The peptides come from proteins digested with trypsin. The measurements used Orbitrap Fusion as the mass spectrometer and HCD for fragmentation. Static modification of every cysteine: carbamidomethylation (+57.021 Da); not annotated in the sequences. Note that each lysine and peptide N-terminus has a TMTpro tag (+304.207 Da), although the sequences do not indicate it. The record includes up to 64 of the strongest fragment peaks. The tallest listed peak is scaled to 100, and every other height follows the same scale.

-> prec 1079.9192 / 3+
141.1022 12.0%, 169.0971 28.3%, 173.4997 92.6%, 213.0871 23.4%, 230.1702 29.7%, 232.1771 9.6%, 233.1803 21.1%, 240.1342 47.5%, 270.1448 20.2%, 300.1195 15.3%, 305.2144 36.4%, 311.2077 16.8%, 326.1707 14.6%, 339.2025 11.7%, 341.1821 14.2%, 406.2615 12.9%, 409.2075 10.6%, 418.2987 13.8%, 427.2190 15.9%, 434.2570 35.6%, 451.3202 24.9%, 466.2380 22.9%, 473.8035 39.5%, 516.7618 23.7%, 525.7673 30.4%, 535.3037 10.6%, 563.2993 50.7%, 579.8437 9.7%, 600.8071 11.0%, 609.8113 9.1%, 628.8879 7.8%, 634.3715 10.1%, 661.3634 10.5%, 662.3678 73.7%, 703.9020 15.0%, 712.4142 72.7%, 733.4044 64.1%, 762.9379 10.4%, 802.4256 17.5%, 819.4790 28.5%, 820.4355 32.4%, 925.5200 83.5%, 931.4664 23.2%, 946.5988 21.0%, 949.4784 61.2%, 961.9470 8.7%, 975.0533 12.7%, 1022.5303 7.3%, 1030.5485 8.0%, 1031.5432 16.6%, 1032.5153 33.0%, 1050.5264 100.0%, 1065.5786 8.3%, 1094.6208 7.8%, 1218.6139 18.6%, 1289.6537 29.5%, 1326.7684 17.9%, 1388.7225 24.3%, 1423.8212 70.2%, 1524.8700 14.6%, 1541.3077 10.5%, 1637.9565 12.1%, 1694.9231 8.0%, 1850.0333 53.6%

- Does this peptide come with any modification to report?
  No reportable modification.

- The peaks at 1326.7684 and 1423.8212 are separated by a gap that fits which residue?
  The two peaks differ by 97.0528; this matches proline (P), residue mass 97.0528.

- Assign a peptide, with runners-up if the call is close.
  1. EEVASETPAAVPDITPPAPDRPIEK [99%]

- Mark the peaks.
  141.10  internal-PA-CO
169.10  internal-PA
213.09  internal-PD
240.13  internal-PAA
270.14  internal-TPA
305.21  cleaved tag
326.17  internal-PDI
339.20  internal-PAAV
341.18  internal-TPAA
406.26  a1
427.22  internal-PDIT
434.26  b1
451.32  y1
466.24  internal-PDRP
473.80  y5++
535.30  a2
563.30  b2
579.84  y7++
634.37  a3
662.37  b3
703.90  y10-NH3++
712.41  y10++
733.40  b4
762.94  y11++
802.43  b5-H2O
819.48  y12++
820.44  b5
925.52  y14++
931.47  b6-H2O
946.60  y5
949.48  b6
975.05  y15++
1022.53  a7
1032.52  b7-H2O
1050.53  b7
1094.62  y18++
1218.61  b9
1289.65  b10
1326.77  y9
1388.72  b11
1423.82  y10
1524.87  y11
1637.96  y12
1850.03  y14

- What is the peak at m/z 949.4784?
  The ion at m/z 949.4784 is b6, corresponding to the first 6 residues (EEVASE), charge 1+.

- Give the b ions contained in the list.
  b1, b2, b3, b4, b5, b6, b7, b9, b10 and b11.

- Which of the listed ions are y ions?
  y1, y5, y7, y9, y10, y11, y12, y14, y15 and y18.

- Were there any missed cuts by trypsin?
  None present.